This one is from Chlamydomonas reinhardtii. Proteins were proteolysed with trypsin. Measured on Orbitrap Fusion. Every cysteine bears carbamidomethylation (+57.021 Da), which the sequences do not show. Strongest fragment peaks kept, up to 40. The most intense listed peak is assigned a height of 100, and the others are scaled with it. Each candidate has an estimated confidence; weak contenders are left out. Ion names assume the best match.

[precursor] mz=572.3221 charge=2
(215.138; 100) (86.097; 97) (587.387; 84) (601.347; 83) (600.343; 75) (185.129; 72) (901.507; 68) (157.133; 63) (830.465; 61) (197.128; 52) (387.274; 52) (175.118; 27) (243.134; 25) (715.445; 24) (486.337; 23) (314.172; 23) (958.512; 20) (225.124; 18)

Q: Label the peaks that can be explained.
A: 215.138 (a2), 86.097 (L/I immonium), 587.387 (y5), 185.129 (int LA), 901.507 (y8), 157.133 (int LA-CO), 830.465 (y7), 387.274 (y3), 175.118 (y1), 243.134 (b2), 715.445 (y6), 486.337 (y4), 314.172 (b3), 225.124 (b2-H2O)

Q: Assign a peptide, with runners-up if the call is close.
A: {"ELADQTVLVR": 0.99}